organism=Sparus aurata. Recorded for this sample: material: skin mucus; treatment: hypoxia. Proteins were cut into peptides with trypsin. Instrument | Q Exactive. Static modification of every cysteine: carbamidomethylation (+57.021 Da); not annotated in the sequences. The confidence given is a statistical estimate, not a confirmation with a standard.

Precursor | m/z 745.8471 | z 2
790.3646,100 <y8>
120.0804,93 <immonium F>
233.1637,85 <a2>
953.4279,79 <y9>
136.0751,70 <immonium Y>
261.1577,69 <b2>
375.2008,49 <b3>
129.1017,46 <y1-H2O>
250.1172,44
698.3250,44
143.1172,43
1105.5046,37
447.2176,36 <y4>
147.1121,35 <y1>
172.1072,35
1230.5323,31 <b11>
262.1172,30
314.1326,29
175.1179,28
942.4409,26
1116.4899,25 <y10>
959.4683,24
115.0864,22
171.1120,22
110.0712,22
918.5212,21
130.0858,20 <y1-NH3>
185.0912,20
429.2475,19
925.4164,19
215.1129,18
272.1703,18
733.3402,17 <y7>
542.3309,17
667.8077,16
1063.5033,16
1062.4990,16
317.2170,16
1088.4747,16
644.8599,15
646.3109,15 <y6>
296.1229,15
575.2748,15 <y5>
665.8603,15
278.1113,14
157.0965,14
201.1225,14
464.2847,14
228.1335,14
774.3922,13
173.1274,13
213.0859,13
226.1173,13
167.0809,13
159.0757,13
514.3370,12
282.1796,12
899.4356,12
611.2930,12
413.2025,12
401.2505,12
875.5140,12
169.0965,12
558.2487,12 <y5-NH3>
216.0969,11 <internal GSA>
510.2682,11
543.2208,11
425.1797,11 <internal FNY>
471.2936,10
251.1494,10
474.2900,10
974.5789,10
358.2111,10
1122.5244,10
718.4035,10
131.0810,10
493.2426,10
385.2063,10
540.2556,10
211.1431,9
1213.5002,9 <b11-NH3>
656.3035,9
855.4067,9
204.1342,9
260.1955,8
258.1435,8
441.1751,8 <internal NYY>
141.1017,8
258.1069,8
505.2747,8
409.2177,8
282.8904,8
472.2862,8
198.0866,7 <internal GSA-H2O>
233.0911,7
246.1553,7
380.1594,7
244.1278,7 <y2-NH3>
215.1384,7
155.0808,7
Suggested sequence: LFNYYGSAQGENK
Probability correct: 99%
Modified residues: none; Calculated monoisotopic mass: 1489.6838 Da; Mass error: -2.8 ppm; Explained intensity: 42%; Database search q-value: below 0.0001; Measured neutral mass: 1489.680 Da